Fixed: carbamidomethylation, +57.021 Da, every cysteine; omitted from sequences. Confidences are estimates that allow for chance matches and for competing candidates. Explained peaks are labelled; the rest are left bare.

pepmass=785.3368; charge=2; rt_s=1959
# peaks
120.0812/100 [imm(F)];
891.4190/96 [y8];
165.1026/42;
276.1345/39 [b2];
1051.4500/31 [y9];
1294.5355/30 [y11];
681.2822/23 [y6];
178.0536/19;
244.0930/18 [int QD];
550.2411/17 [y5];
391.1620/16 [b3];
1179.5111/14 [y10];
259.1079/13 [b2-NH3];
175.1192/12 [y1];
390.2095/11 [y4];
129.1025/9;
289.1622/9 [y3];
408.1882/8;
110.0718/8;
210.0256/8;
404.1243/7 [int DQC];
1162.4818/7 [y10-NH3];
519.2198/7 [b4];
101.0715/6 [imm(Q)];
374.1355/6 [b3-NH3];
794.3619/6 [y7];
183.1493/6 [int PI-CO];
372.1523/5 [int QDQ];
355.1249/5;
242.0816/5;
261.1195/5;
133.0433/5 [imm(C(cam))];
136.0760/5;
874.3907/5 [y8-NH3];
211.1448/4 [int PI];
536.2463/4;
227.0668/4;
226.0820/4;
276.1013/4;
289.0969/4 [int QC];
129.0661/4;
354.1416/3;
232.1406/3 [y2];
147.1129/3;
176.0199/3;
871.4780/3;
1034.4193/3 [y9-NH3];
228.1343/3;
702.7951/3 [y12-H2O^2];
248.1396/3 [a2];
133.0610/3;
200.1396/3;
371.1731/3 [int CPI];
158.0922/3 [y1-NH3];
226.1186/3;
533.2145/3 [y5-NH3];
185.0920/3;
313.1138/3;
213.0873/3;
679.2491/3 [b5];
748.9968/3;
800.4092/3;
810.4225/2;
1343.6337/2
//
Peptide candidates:
* FQDQCPIMCTGGR [confident, 99%]
Chemical formula: C63H100N20O21S3
Share of listed intensity explained: 75%
Bonds covered: 11 of 12

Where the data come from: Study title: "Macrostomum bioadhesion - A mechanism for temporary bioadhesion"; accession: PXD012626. The sample analysed here came from Macrostomum lignano. Experimental condition: strain: DV1; material: tail tissue; extract: deglycosylated. Digestion was done with trypsin. Instrument: Q Exactive, HCD.